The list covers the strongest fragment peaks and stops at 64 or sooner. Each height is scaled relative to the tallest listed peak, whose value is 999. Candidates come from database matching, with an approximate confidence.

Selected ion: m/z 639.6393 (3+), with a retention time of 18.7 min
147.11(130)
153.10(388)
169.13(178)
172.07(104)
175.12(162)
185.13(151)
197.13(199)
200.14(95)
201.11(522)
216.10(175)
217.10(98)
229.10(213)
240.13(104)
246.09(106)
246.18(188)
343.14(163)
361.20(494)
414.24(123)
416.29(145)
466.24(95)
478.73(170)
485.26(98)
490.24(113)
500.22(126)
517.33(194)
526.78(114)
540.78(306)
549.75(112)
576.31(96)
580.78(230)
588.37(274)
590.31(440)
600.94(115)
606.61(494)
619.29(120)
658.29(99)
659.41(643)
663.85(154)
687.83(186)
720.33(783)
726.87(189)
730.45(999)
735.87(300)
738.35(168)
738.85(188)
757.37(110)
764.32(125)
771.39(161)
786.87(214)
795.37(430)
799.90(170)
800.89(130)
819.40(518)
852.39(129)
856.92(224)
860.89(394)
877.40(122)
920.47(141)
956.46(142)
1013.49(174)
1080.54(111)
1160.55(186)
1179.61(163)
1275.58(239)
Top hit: VPMNTVDFGHVTEEWR 0.99
Chemical formula: C85H125N23O26S | Calculated monoisotopic mass: 1915.8887 Da | Precursor mass error: +3.9 ppm | Matched intensity: 43% | Bond coverage: 15 of 15 | Protein match: Synaptotagmin-1 (Syt1, P46096) | Protein positions: 245-260 | Residues the ladder does not order: none
Peaks accounted for: 169.13 -> a2+, 175.12 -> y1+, 197.13 -> b2+, 343.14 -> int PMN, 361.20 -> y2+, 478.73 -> y7++, 490.24 -> y3+, 549.75 -> b10++, 580.78 -> y9++, 606.61 -> y15+++, 619.29 -> y4+, 658.29 -> int PMNTVD, 687.83 -> y11++, 720.33 -> y5+, 738.35 -> y12++, 738.85 -> y12++ isotope, 786.87 -> y13-NH3++, 795.37 -> y13++, 819.40 -> y6+, 860.89 -> y14++, 956.46 -> y7+, 1013.49 -> y8+, 1160.55 -> y9+, 1275.58 -> y10+

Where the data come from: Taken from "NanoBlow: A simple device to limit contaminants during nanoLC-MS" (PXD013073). Species: Mus musculus. Conditions of this sample: material: brain tryptic digest; dose: 500 ng peptide injected. Proteins were cut into peptides with trypsin. Precursors were fragmented using HCD; instrument: Q Exactive.